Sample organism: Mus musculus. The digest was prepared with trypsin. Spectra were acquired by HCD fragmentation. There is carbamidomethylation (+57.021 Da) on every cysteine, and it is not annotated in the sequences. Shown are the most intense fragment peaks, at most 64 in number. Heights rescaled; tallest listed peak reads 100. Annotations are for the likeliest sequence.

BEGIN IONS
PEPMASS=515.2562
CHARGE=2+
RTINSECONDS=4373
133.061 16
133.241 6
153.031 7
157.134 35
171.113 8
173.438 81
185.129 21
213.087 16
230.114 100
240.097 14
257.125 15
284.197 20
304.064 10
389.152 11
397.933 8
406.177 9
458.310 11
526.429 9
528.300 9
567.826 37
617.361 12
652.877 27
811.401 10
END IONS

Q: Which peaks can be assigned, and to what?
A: 133.061 = y1 +N | 230.114 = y2 +P | 185.129 = b2 +AL | 284.197 = b3 +V | 213.087 = y2-NH3 | 157.134 = a2 | 257.125 = internal QQ | 389.152 = internal MEQ

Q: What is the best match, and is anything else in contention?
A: ALVMEQQPN, 0.99

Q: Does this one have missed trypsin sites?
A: No missed sites.

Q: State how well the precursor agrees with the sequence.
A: The calculated value is m/z 515.2553, and the resulting error is +1.7 ppm.

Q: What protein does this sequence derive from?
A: Tudor domain-containing protein 6 (Tdrd6, P61407), residues 1378 to 1386.

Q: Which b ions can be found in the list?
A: b2 and b3.